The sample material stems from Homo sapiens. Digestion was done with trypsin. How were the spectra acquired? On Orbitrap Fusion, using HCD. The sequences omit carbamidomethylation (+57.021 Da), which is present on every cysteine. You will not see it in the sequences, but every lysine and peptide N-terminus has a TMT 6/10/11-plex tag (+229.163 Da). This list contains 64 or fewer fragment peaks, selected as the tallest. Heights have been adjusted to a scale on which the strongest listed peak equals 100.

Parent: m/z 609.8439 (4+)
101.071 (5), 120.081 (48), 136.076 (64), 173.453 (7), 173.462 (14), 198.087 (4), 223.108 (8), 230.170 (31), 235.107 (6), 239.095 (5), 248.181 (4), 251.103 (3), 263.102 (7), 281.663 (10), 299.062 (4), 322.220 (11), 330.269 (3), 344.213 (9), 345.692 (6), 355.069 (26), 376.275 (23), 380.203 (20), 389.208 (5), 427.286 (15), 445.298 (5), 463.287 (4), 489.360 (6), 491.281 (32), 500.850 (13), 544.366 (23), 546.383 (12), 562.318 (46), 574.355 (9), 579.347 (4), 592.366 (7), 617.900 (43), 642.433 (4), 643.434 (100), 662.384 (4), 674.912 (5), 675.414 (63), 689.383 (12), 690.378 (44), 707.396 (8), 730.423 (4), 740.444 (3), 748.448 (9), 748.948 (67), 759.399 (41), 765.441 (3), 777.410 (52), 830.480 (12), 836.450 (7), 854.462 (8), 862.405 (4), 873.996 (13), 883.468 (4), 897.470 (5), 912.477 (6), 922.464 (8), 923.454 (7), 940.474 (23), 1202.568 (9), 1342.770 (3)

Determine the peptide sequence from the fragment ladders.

Precursor m/z 609.8439 at 4+ works out to 2435.346 Da neutral mass.

y ions in order from the C-terminus, measured from water plus a proton (19.018):
y1 376.275: +357.257 = K(+229.16)
y2 489.360: +113.085 = L/I
y3 546.383: +57.023 = G
y4 643.434: +97.051 = P
The gap from the last y ion to the whole peptide (MH+) is 1792.92, which corresponds to a gap of unknown composition

b-ion series, N-terminus onward, starting at 1.007 (a proton):
b1 344.213: +343.206 = N with the terminal +229.16
b2 491.281: +147.068 = F
b3 562.318: +71.037 = A
b4 690.378: +128.060 = Q
b5 777.410: +87.032 = S
b6 940.474: +163.064 = Y
b8 1202.568: +262.094 = a gap consistent with D + F, or M + M

From b 1202.568, y 643.434 and the neutral mass: 591.36 = a gap of unknown composition

From these steps alone: NFAQSY[gap 262.094][gap 591.36]PGLK. Leu and Ile weigh the same, so both are written L.

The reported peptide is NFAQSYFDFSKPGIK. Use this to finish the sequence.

The gap of 262.094 is FD, calculated 262.095.
The gap of 591.36 is FSK(+229.16), calculated 591.358.
Calculated mass 2435.346 Da; observed 2435.346 Da.

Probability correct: 99%
Marked peaks: y1 (376.275) | y2 (489.360) | y3 (546.383) | y4 (643.434) | y4++ (322.220) | y5++ (500.850) | y6++ (544.366) | y7++ (617.900) | y8++ (675.414) | y9++ (748.948) | y10++ (830.480) | y11++ (873.996) | b1 (344.213) | b2 (491.281) | b3 (562.318) | b4 (690.378) | b5 (777.410) | b6 (940.474) | b8 (1202.568) | b11++ (897.470) | b5-H2O (759.399) | b6-H2O (922.464) | b6-NH3 (923.454) | a2 (463.287) | a4 (662.384) | a6 (912.477) | SY-CO internal (223.108) | FS internal (235.107) | SY internal (251.103) | FD internal (263.102) | SK-H2O internal (427.286) | SK internal (445.298) | FSK-H2O internal (574.355) | FSK internal (592.366) | DFSK internal (707.396) | Q immonium (101.071) | F immonium (120.081) | Y immonium (136.076) | intact tag (230.170)